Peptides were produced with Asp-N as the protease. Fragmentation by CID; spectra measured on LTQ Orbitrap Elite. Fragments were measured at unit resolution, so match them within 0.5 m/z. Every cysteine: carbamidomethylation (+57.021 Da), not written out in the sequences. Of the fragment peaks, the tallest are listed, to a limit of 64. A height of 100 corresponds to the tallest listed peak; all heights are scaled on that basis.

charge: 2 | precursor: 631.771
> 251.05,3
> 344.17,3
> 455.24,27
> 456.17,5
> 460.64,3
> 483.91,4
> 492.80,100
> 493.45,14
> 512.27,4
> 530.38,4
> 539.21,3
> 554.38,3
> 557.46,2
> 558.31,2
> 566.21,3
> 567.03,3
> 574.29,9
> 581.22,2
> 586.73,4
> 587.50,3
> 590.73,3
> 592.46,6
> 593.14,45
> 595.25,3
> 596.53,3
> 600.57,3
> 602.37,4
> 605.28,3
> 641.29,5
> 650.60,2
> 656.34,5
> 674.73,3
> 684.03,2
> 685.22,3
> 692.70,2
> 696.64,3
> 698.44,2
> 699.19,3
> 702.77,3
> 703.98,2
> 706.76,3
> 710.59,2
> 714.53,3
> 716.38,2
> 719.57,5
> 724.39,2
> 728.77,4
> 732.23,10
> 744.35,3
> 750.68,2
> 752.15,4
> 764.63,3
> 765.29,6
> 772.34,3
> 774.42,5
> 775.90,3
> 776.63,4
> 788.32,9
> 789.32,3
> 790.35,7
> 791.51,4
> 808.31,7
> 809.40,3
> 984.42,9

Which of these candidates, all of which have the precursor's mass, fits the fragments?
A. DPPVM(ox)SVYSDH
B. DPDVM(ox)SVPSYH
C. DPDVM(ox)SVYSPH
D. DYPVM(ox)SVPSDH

Answer D: DYPVM(ox)SVPSDH.

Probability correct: 99%
Interpreted peaks:
455.24: y4
641.29: y6
788.32: y7
984.42: y9
492.80: y9 2+
574.29: y10 2+
808.31: b7
790.35: b7-H2O
251.05: a2
456.17: y4 isotope
789.32: y7 isotope
791.51: b7-H2O isotope
809.40: b7 isotope